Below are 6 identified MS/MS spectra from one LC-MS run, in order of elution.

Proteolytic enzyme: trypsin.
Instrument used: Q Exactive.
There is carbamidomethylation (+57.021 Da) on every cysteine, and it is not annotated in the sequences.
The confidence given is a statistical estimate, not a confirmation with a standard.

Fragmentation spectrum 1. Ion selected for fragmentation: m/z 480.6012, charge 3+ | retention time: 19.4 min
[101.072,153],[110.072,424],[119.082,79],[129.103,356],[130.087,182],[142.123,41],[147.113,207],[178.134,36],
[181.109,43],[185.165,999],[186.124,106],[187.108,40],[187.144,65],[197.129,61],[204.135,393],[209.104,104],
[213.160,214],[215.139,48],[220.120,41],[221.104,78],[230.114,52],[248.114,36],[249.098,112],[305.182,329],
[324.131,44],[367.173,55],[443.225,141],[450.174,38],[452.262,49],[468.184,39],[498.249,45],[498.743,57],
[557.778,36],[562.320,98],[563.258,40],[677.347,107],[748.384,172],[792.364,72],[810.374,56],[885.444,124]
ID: LVLTQHADGSITGK
ID confidence: 99%
Other candidates: none
Modified residues: none; Chemical formula: C62H106N18O21; Calculated monoisotopic mass: 1438.7780 Da; Cleavages seen: 9 of 13; Order not fixed by the main ion series: L1-V2, T4-Q5, G9-I11
Marked peaks: 101.07 = imm. Q | 110.07 = imm. H | 129.10 = y1-H2O+ | 130.09 = y1-NH3+ | 147.11 = y1+ | 181.11 = int(HA-CO) | 185.17 = a2+ | 186.12 = y2-H2O+ | 187.11 = y2-NH3+ | 187.14 = int(LT-CO) | 197.13 = int(LT-H2O) | 204.14 = y2+ | 209.10 = int(HA) | 213.16 = b2+ | 215.14 = int(LT) | 230.11 = int(TQ) | 305.18 = y3+ | 324.13 = int(HAD) | 367.17 = int(TQH) | 443.23 = y9++ | 498.25 = y10-H2O++ | 498.74 = y10-NH3++ | 557.78 = y11++ | 562.32 = y6+ | 677.35 = y7+ | 748.38 = y8+ | 885.44 = y9+

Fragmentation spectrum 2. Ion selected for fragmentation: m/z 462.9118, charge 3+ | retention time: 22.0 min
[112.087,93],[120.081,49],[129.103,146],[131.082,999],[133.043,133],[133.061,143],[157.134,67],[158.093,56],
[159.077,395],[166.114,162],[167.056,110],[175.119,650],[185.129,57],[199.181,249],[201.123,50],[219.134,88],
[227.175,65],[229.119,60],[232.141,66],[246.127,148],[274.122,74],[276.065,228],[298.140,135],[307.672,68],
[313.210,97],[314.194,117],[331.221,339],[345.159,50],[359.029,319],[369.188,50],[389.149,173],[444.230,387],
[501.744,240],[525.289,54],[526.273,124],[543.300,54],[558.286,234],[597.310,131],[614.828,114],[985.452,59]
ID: SALIDCLAPDRR
ID confidence: 99%
Other candidates: none
Modified residues: only the fixed ones; Chemical formula: C57H99N19O19S; Calculated monoisotopic mass: 1385.7085 Da; Cleavages seen: 8 of 11; Order not fixed by the main ion series: S1-A2, C6-L7, P9-D10
Marked peaks: 112.09 = imm. R-NH3 | 131.08 = a2+ | 133.04 = imm. C(cam) | 157.13 = int(AL-CO) | 158.09 = y1-NH3+ | 159.08 = b2+ | 166.11 = y2++ | 175.12 = y1+ | 185.13 = int(AL) | 199.18 = int(LI-CO) | 201.12 = int(ID-CO) | 227.18 = int(LI) | 229.12 = int(ID) | 246.13 = int(CL-CO) | 274.12 = int(CL) | 276.07 = int(DC) | 307.67 = y5++ | 313.21 = y2-H2O+ | 314.19 = y2-NH3+ | 331.22 = y2+ | 345.16 = int(CLA) | 369.19 = int(PDR) | 389.15 = int(IDC) | 444.23 = y7++ | 501.74 = y8++ | 525.29 = y4-H2O+ | 526.27 = y4-NH3+ | 543.30 = y4+ | 558.29 = y9++ | 597.31 = y5-NH3+ | 614.83 = y10++ | 985.45 = y8-NH3+

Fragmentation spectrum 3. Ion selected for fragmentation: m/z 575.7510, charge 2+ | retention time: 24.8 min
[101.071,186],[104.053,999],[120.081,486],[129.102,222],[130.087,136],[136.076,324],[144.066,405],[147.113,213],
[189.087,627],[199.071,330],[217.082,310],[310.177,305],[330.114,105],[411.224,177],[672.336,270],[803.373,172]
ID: DTMMGGFTYK
ID confidence: 99%
Other candidates: none
Modified residues: none; Chemical formula: C50H75N11O16S2; Calculated monoisotopic mass: 1149.4835 Da; Cleavages seen: 6 of 9; Order not fixed by the main ion series: D1-T2, G5-F7
Marked peaks: 104.05 = imm. M | 120.08 = imm. F | 129.10 = y1-H2O+ | 130.09 = y1-NH3+ | 136.08 = imm. Y | 147.11 = y1+ | 189.09 = a2+ | 199.07 = b2-H2O+ | 217.08 = b2+ | 310.18 = y2+ | 330.11 = b3-H2O+ | 411.22 = y3+ | 672.34 = y6+ | 803.37 = y7+

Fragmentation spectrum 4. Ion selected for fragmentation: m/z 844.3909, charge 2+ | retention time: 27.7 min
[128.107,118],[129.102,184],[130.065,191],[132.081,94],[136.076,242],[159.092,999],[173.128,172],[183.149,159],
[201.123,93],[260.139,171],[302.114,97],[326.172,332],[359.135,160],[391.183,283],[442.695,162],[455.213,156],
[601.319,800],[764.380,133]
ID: VTWDGMAYYPIDEK
ID confidence: 90%
Other candidates: none
Modified residues: none; Chemical formula: C78H110N16O24S; Calculated monoisotopic mass: 1686.7600 Da; Cleavages seen: 4 of 13; Order not fixed by the main ion series: V1-T2, W3-Y8, P10-I11, D12-K14
Marked peaks: 129.10 = y1-H2O+ | 136.08 = imm. Y | 159.09 = imm. W | 173.13 = a2+ | 201.12 = b2+ | 302.11 = int(WD) | 326.17 = int(PID) | 359.14 = int(WDG) | 391.18 = y3+ | 455.21 = y7-H2O++ | 601.32 = y5+ | 764.38 = y6+

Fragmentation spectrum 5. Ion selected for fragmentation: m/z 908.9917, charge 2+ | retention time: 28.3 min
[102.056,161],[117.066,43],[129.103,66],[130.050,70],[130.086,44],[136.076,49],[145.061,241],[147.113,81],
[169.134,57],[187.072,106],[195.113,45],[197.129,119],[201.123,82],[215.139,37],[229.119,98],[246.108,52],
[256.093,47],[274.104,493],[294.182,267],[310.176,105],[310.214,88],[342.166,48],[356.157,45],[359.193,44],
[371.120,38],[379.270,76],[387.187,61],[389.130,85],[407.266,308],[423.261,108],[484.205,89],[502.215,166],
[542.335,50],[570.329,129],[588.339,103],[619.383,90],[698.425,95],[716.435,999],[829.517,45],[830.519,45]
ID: SGEIDITNSAIPPVLYK
ID confidence: 99%
Other candidates: none
Modified residues: none; Chemical formula: C82H133N19O27; Calculated monoisotopic mass: 1815.9618 Da; Cleavages seen: 10 of 16; Order not fixed by the main ion series: S1-G2, I6-A10, P13-V14
Marked peaks: 102.06 = imm. E | 117.07 = a2+ | 129.10 = y1-H2O+ | 130.09 = y1-NH3+ | 136.08 = imm. Y | 145.06 = b2+ | 147.11 = y1+ | 169.13 = int(PV-CO) | 187.07 = int(GE) | 195.11 = int(PP) | 197.13 = int(PV) | 201.12 = int(ID-CO) | 215.14 = int(IT) | 229.12 = int(ID) | 246.11 = a3+ | 256.09 = b3-H2O+ | 274.10 = b3+ | 294.18 = int(PPV) | 310.18 = y2+ | 310.21 = int(PVL) | 359.19 = a4+ | 387.19 = b4+ | 407.27 = int(IPPV) | 423.26 = y3+ | 484.21 = b5-H2O+ | 502.22 = b5+ | 570.33 = int(PPVLY) | 619.38 = y5+ | 716.44 = y6+ | 829.52 = y7+ | 830.52 = y7+ 13C

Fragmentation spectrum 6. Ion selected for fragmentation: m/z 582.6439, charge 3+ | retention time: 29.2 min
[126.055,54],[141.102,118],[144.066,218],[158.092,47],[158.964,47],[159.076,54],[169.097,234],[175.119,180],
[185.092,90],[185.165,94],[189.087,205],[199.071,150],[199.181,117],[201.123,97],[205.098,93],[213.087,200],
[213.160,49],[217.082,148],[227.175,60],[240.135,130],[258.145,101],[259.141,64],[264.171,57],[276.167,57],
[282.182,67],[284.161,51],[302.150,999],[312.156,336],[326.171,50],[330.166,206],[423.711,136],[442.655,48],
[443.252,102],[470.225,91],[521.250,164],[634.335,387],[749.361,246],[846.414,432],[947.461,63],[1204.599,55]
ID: DTLIVSAVTPDLNMTR
ID confidence: 99%
Other candidates: none
Modified residues: none; Chemical formula: C74H128N20O26S; Calculated monoisotopic mass: 1744.9029 Da; Cleavages seen: 11 of 15; Order not fixed by the main ion series: D1-T2, S6-V8, N13-M14
Marked peaks: 158.09 = y1-NH3+ | 159.08 = int(SA) | 175.12 = y1+ | 185.09 = int(PD-CO) | 185.17 = int(IV-CO) | 189.09 = a2+ | 199.07 = b2-H2O+ | 199.18 = int(LI-CO) | 201.12 = int(VT) | 213.09 = int(PD) | 213.16 = int(IV) | 217.08 = b2+ | 227.18 = int(LI) | 240.14 = int(VSA-H2O) | 258.15 = int(VSA) | 259.14 = y2-NH3+ | 276.17 = y2+ | 312.16 = b3-H2O+ | 326.17 = int(PDL) | 330.17 = b3+ | 423.71 = y7++ | 443.25 = b4+ | 521.25 = y4+ | 634.34 = y5+ | 749.36 = y6+ | 846.41 = y7+ | 947.46 = y8+ | 1204.60 = y11+